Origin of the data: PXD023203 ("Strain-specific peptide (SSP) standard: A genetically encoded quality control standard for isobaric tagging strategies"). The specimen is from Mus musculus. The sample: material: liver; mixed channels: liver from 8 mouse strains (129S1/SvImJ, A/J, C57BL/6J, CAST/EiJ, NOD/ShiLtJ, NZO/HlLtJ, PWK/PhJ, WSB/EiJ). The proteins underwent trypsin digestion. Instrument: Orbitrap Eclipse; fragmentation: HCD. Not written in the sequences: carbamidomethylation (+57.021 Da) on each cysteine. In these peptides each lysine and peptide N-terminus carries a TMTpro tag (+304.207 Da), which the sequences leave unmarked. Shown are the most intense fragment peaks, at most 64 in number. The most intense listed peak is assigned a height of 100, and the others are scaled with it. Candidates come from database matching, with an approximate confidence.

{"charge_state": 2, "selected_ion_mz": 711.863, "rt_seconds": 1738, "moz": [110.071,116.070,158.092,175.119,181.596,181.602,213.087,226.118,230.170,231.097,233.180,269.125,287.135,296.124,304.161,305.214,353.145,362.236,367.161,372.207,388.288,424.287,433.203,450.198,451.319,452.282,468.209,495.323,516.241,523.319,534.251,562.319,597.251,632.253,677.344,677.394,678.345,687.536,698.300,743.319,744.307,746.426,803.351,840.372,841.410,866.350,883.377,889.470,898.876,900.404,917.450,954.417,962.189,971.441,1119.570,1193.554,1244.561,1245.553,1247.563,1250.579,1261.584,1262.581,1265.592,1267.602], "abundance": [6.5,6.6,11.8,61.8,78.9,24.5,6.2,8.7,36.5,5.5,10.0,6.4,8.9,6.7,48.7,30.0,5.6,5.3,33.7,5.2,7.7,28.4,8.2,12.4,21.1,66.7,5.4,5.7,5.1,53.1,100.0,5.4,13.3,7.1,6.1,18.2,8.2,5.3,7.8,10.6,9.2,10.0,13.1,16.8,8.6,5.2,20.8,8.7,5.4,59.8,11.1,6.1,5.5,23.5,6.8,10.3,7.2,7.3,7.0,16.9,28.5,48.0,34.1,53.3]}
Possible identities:
1. FAPGPDTEER (near certain)
Theoretical neutral mass: 1421.7111 Da | Share of listed intensity explained: 54% | Backbone bonds with an ion: 8 of 9 | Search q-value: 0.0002 | Protein: Thiamine-triphosphatase (Thtpa, Q8JZL3) | Protein positions: 12-21 | Organism: Mus musculus | Observed mass: 1421.711 Da | Order not fixed by the main ion series: P5-D6
Labelled peaks: 175.119 y1+ +R, 304.161 y2+ +E, 433.203 y3+ +E, 534.251 y4+ +T, 803.351 y7+ +GPD, 900.404 y8+ +P, 971.441 y9+ +A, 452.282 b1+ +F, 523.319 b2+ +A, 677.394 b4+ +PG, 889.470 b6+ +PD, 1119.570 b8+ +TE, 158.092 y1-NH3+, 287.135 y2-NH3+, 516.241 y4-H2O+, 632.253 y5-NH3+, 883.377 y8-NH3+, 954.417 y9-NH3+, 424.287 a1+, 495.323 a2+, 213.087 internal PD, 226.118 internal APG, 231.097 internal TE, 367.161 internal PGPD, 468.209 internal PGPDT, 597.251 internal PGPDTE, 305.214 whole tag